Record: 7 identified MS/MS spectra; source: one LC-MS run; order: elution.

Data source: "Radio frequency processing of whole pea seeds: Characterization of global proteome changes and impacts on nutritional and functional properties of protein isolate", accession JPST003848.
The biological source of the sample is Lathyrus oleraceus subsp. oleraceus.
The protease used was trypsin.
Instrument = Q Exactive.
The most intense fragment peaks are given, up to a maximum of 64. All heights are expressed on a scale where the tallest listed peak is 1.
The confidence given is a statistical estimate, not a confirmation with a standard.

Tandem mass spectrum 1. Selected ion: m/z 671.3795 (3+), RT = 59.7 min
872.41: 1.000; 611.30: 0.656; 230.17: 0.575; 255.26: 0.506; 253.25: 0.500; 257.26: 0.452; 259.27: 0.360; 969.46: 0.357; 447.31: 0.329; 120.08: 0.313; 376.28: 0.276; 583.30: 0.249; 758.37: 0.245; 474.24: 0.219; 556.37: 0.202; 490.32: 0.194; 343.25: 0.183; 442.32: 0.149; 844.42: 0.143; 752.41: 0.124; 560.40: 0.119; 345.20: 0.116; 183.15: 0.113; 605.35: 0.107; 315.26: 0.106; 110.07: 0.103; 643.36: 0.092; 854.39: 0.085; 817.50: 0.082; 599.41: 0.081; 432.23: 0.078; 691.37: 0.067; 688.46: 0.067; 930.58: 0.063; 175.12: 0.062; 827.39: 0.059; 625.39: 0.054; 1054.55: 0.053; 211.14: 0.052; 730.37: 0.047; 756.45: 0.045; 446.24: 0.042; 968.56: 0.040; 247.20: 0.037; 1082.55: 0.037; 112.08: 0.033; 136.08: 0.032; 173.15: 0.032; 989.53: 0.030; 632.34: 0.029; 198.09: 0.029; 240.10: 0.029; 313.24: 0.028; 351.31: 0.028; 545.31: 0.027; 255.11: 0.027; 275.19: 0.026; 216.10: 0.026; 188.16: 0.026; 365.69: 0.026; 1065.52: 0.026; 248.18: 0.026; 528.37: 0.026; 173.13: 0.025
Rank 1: (tmt)-DEHFNPLLEQIAK(tmt) (99%)
PTMs: a TMT 6/10/11-plex tag on the N-terminus and a TMT 6/10/11-plex tag on K13
Theoretical neutral mass: 2011.1144 Da
Explained peaks:
- Imm-F, 120.08
- int PL-CO, 183.15
- int PL, 211.14
- whole tag, 230.17
- b_1, 345.20
- y_1, 376.28
- a_2, 446.24
- y_2, 447.31
- b_2, 474.24
- y_3, 560.40
- a_3, 583.30
- b_3, 611.30
- y_4, 688.46
- a_4, 730.37
- b_4, 758.37
- y_5, 817.50
- a_5, 844.42
- b_5-H2O, 854.39
- b_5, 872.41
- y_6, 930.58
- b_6, 969.46
- a_7, 1054.55
- b_7-NH3, 1065.52
- b_7, 1082.55

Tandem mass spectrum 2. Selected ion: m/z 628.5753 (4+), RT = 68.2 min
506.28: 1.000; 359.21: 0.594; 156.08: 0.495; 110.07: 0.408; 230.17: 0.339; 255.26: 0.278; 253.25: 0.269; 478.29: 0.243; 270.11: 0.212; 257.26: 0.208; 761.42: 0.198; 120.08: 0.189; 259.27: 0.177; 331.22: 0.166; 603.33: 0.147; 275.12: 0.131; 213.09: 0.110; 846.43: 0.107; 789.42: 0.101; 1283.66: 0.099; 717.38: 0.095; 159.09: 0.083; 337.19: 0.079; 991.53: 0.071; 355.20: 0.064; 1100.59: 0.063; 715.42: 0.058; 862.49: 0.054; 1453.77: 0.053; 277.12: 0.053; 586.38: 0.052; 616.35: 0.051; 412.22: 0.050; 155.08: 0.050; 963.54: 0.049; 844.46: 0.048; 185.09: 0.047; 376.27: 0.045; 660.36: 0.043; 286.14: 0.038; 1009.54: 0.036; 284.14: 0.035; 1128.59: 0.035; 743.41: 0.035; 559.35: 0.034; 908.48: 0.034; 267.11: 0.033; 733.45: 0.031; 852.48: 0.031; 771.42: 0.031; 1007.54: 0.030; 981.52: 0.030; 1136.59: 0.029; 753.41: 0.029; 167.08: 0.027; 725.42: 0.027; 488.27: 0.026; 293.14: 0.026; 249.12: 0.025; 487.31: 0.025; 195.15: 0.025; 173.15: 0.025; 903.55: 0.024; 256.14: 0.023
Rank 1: (tmt)-EFPWGPDGLFEVK(tmt)EEHH (99%)
PTMs: a TMT 6/10/11-plex tag on the N-terminus and a TMT 6/10/11-plex tag on K13
Theoretical neutral mass: 2510.2636 Da
Explained peaks:
- Imm-H, 110.07
- Imm-F, 120.08
- int GP, 155.08
- y_1, 156.08
- Imm-W, 159.09
- int PD-CO, 185.09
- int PD, 213.09
- whole tag, 230.17
- int FE-CO, 249.12
- int PW-CO, 256.14
- y_4-H2O^2, 267.11
- int GPD, 270.11
- y_2-H2O, 275.12
- int FE, 277.12
- int PW, 284.14
- int DGL, 286.14
- y_2, 293.14
- a_1, 331.22
- b_1, 359.21
- a_2, 478.29
- int K(tmt)E, 487.31
- b_2-H2O, 488.27
- b_2, 506.28
- int EVK(tmt), 586.38
- b_3, 603.33
- int K(tmt)EE, 616.35
- int EVK(tmt)E, 715.42
- int FEVK(tmt), 733.45
- int K(tmt)EEH, 753.41
- a_4, 761.42
- b_4, 789.42
- b_5, 846.43
- y_5, 908.48
- y_6, 1007.54
- y_7, 1136.59
- y_8, 1283.66
- y_10, 1453.77

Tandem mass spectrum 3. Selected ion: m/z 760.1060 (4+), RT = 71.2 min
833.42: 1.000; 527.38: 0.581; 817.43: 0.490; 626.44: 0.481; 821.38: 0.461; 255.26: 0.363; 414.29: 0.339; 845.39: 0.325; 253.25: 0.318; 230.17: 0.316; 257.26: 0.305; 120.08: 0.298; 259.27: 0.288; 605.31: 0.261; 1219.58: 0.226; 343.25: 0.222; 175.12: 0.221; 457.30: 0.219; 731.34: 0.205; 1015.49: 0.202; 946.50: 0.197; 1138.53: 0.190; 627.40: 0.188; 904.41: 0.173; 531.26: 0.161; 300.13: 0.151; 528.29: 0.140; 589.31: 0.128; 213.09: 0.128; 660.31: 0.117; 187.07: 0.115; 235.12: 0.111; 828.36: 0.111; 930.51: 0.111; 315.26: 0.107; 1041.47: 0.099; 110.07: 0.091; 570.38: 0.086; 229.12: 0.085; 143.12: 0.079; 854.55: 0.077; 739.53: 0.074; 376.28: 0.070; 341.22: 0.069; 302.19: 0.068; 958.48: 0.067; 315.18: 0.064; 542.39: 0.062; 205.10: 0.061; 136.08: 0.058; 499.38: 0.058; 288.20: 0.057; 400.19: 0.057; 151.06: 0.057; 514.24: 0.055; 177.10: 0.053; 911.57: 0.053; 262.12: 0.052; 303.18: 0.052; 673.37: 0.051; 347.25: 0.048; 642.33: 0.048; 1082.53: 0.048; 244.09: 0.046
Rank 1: [+229.1629]-IALVIDGEGELEM[+15.9949]AC[+45.9877]PHM[+15.9949]PSSSSNSR (90%)
Explained peaks:
- Imm-H, 110.07
- y_1, 175.12
- whole tag, 230.17
- int GEG, 244.09
- a_1, 315.26
- b_1, 343.25
- b_2, 414.29
- a_3, 499.38
- b_3, 527.38
- b_4, 626.44
- b_5, 739.53
- y_8, 821.38
- b_6, 854.55
- y_9-CH4SO, 904.41
- b_7, 911.57
- y_10-CH4SO, 1041.47
- y_11-CH4SO, 1138.53

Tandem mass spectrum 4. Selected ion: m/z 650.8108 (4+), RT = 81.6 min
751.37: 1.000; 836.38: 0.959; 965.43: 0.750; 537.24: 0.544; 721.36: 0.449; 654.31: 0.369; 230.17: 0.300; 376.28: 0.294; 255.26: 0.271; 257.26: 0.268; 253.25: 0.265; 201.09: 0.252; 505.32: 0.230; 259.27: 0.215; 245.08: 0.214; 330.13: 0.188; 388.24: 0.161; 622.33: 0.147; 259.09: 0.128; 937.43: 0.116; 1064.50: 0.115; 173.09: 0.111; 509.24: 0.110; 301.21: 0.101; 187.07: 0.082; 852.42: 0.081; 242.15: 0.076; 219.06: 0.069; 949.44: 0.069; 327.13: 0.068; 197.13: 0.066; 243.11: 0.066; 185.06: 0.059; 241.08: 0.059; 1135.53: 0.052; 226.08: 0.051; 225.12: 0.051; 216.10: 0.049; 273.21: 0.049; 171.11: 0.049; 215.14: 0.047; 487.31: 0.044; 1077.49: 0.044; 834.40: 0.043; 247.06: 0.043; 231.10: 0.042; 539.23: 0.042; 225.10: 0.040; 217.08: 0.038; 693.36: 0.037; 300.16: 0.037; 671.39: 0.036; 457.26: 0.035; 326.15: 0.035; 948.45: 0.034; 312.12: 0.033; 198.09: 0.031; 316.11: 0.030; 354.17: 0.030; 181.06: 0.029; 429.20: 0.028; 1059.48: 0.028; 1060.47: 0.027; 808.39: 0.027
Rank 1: [+229.1629]-ASC[+45.9877]LADEVAEEIQNTPC[+45.9877]EK[+229.1629] (90%)
Explained peaks:
- int VA, 171.11
- int AE-CO, 173.09
- int AD, 187.07
- int NT-H2O, 198.09
- int AE, 201.09
- int NT, 216.10
- int DE-CO, 217.08
- int PC[+45.9877]-CO, 219.06
- whole tag, 230.17
- int EE-CO, 231.10
- int EE-H2O, 241.08
- int IQ, 242.15
- int QN, 243.11
- int DE, 245.08
- int PC[+45.9877], 247.06
- int EE, 259.09
- a_1, 273.21
- int LAD, 300.16
- b_1, 301.21
- int AEE-H2O, 312.12
- int ADE, 316.11
- int AEE, 330.13
- y_1, 376.28
- b_2, 388.24
- int LADE, 429.20
- y_2-H2O, 487.31
- y_2, 505.32
- a_3, 509.24
- b_3, 537.24
- y_3, 654.31
- a_5, 693.36
- b_5, 721.36
- y_4, 751.37
- a_6, 808.39
- y_5-H2O, 834.40
- b_6, 836.38
- y_5, 852.42
- a_7, 937.43
- y_6-H2O, 948.45
- y_6-NH3, 949.44
- b_7, 965.43
- b_8, 1064.50
- y_7-NH3, 1077.49
- b_9, 1135.53

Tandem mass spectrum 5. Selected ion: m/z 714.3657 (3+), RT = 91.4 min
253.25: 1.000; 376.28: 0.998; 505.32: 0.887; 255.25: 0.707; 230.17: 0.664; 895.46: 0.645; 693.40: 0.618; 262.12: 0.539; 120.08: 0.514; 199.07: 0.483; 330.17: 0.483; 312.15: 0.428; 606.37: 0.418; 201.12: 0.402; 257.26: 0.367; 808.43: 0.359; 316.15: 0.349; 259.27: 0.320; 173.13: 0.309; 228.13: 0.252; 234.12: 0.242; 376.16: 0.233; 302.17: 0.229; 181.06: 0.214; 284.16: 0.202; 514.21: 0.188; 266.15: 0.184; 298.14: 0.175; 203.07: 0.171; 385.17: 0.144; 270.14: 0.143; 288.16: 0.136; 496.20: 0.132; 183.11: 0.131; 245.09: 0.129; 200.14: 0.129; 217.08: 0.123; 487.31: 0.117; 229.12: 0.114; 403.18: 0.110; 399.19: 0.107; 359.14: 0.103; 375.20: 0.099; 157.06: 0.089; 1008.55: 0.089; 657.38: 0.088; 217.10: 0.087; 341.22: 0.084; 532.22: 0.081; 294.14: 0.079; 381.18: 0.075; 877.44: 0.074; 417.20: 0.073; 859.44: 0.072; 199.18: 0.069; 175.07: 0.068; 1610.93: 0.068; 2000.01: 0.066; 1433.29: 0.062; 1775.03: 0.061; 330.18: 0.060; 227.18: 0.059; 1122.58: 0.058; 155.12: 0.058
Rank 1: (ac)-SSLSDLINFNLSDSTEK(tmt) (99%)
PTMs: acetylation on the N-terminus and a TMT 6/10/11-plex tag on K17
Theoretical neutral mass: 2140.0738 Da
Explained peaks:
- Imm-F, 120.08
- int SL-CO, 173.13
- int SD-CO, 175.07
- int SL-H2O, 183.11
- b_2-H2O, 199.07
- int LI-CO, 199.18
- int IN-CO, 200.14
- int SL, 201.12
- int SD, 203.07
- b_2, 217.08
- int LI, 227.18
- int IN, 228.13
- int DL, 229.12
- whole tag, 230.17
- int NF-CO, 234.12
- int NF, 262.12
- int SLS-H2O, 270.14
- int SLS, 288.16
- int LSD-H2O, 298.14
- a_3, 302.17
- b_3-H2O, 312.15
- int LSD, 316.15
- b_3, 330.17
- int LIN, 341.22
- int INF, 375.20
- int NFN, 376.16
- y_1, 376.28
- b_4-H2O, 399.19
- int SLSD, 403.18
- b_4, 417.20
- y_2-H2O, 487.31
- y_2, 505.32
- b_5-H2O, 514.21
- b_5, 532.22
- y_3, 606.37
- y_4, 693.40
- y_5, 808.43
- y_6-H2O, 877.44
- y_6, 895.46
- y_7, 1008.55
- y_8, 1122.58

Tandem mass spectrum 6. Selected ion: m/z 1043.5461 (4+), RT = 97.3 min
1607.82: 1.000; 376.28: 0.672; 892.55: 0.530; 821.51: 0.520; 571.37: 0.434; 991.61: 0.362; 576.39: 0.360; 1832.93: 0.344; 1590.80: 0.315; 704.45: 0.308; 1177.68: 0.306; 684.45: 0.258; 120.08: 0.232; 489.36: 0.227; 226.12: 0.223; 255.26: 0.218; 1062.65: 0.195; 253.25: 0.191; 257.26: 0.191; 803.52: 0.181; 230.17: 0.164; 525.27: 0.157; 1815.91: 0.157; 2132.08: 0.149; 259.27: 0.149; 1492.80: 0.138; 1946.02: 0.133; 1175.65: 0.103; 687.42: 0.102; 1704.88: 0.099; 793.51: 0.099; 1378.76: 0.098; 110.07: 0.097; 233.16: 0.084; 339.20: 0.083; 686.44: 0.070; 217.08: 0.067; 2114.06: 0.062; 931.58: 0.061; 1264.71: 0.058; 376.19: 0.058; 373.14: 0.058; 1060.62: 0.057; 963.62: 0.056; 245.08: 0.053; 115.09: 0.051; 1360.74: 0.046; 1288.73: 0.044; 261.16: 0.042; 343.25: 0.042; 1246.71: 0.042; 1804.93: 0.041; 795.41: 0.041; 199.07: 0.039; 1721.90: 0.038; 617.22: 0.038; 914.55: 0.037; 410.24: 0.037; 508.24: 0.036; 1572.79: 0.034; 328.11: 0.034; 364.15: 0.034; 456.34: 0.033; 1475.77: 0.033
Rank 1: (tmt)-LLNLHAVADSNNDPQLADFIESEFLDEQVQSIK(tmt) (90%)
PTMs: a TMT 6/10/11-plex tag on the N-terminus and a TMT 6/10/11-plex tag on K33
Theoretical neutral mass: 4170.1527 Da
Explained peaks:
- Imm-H, 110.07
- Imm-F, 120.08
- whole tag, 230.17
- int PQL, 339.20
- b_1, 343.25
- int SEF, 364.15
- int DEQ, 373.14
- int DFI, 376.19
- y_1, 376.28
- int PQLA, 410.24
- b_2, 456.34
- y_2, 489.36
- int PQLAD, 525.27
- y_3, 576.39
- y_4-H2O, 686.44
- y_4-NH3, 687.42
- y_4, 704.45
- b_13-NH3^2, 795.41
- y_5, 803.52
- y_6-NH3, 914.55
- y_6, 931.58
- y_7, 1060.62
- y_8, 1175.65
- b_10-NH3, 1246.71
- y_9, 1288.73
- b_11-NH3, 1360.74
- b_18-NH3, 2114.06

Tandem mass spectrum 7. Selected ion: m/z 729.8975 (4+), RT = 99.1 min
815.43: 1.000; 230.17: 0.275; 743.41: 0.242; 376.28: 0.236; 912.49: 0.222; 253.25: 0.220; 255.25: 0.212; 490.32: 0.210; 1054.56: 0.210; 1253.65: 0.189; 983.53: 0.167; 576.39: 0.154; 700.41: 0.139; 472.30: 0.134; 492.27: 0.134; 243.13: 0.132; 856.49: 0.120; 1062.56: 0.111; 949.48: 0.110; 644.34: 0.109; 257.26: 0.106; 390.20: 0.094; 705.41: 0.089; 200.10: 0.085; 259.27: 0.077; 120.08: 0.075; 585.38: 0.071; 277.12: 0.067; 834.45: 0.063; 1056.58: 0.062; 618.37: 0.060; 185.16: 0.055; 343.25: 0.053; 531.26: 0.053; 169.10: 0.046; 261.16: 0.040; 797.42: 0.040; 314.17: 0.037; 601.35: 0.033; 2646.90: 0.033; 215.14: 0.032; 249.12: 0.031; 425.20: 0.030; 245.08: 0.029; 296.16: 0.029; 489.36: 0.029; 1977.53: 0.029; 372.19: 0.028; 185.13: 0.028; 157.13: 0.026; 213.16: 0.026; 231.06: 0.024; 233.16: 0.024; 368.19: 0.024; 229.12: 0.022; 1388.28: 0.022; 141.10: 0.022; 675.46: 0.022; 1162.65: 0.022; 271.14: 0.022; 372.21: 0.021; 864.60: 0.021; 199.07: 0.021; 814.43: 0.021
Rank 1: (tmt)-IEIDDPAAQAIEFLVIDESQNK(tmt) (99%)
PTMs: a TMT 6/10/11-plex tag on the N-terminus and a TMT 6/10/11-plex tag on K22
Theoretical neutral mass: 2915.5534 Da
Explained peaks:
- Imm-F, 120.08
- int PA-CO, 141.10
- int AI-CO, 157.13
- int PA, 169.10
- int AI, 185.13
- int LV-CO, 185.16
- int AQ, 200.10
- int LV, 213.16
- int EI-CO, 215.14
- int ID, 229.12
- whole tag, 230.17
- int DD, 231.06
- int FL-CO, 233.16
- int EI, 243.13
- int DE, 245.08
- int EF-CO, 249.12
- int FL, 261.16
- int AAQ, 271.14
- int EF, 277.12
- int AIE-H2O, 296.16
- int AIE, 314.17
- b_1, 343.25
- int PAAQ, 368.19
- int IEF-H2O, 372.19
- y_1, 376.28
- int IEF, 390.20
- b_2, 472.30
- y_2, 490.32
- b_3, 585.38
- y_3-NH3, 601.35
- y_3, 618.37
- b_4, 700.41
- y_4, 705.41
- b_5-H2O, 797.42
- b_5, 815.43
- y_5, 834.45
- b_6, 912.49
- y_6, 949.48
- b_7, 983.53
- b_8, 1054.56
- y_7, 1062.56
- b_10, 1253.65
Probable second peptide in the scan: (tmt)-DADLVIEAVIENVSLK(tmt) (3+), giving y_2 489.36, b_3 531.26, y_3 576.39, b_4 644.34, y_4 675.46, b_5 743.41, b_6 856.49, b_8 1056.58